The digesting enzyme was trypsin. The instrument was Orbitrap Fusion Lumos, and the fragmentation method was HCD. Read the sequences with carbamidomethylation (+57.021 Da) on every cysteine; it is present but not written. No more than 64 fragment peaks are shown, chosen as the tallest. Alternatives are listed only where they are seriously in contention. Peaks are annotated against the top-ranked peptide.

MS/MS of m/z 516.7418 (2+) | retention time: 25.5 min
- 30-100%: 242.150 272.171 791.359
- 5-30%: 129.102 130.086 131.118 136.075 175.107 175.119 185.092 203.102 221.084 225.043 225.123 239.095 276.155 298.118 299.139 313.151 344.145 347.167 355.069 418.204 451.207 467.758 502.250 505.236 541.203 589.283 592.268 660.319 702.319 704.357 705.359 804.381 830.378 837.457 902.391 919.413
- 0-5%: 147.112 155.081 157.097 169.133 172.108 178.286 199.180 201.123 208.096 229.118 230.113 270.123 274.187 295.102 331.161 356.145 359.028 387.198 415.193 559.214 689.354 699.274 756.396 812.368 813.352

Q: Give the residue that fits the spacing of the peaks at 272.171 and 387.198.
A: The step is 115.027; aspartate (D) has residue mass 115.027 and matches it.

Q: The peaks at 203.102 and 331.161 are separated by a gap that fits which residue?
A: The difference is 128.059, which corresponds to glutamine (Q), residue mass 128.059.

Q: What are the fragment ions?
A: 272.171 [y2+] | 702.319 [y5+] | 830.378 [y6+] | 175.119 [y1+] | 175.107 [a2+] | 203.102 [b2+] | 185.092 [b2-H2O+] | 313.151 [b3-H2O+] | 331.161 [b3+] | 813.352 [y6-NH3+] | 559.214 [internal QWED] | 812.368 [y6-H2O+] | 387.198 [y3+]

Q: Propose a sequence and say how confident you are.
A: {"TTQWEDPR": "high, 99%"}

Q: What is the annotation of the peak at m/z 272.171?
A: mz=272.171; ion=y2+; description=the last 2 residues (PR), charge 1+

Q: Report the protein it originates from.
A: NEDD4-like E3 ubiquitin-protein ligase WWP1 (WWP1, Q9H0M0), residues 481 to 488 (other genes whose proteins hold it: 1).

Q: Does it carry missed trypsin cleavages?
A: Count: 0.

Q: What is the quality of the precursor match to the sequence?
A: Error in ppm: +1.8 (calculated m/z 516.7409).